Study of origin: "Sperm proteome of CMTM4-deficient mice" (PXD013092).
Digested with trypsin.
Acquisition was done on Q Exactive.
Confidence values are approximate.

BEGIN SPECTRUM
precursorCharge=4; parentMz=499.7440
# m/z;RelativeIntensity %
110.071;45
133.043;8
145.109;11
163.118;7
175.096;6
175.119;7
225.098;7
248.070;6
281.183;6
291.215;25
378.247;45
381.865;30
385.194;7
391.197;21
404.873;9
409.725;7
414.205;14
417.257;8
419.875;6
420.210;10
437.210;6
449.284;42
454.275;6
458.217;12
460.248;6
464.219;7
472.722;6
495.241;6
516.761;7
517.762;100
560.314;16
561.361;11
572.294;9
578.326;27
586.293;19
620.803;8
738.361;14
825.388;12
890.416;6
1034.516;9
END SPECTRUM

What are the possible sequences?
(itraq4)-GSK(itraq4)PC(cam)TDHSC(cam)EASK(itraq4)
Reliability: 99%

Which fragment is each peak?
{"291.22": "y1", "378.25": "y2", "449.28": "y3", "578.33": "y4", "738.36": "y5", "825.39": "y6", "561.36": "b3", "281.18": "b3 2+", "409.73": "b5 2+", "460.25": "b6 2+", "1034.52": "b7", "517.76": "b7 2+", "586.29": "b8 2+", "391.20": "b8 3+", "420.21": "b9 3+", "560.31": "y4-H2O", "472.72": "y7-H2O 2+", "620.80": "b9-H2O 2+", "495.24": "p-H2O 4+", "225.10": "internal HS", "248.07": "internal SC(cam)", "110.07": "H immonium", "133.04": "C(cam) immonium", "145.11": "whole tag"}

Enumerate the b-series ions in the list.
b3, b5, b6, b7, b8 and b9.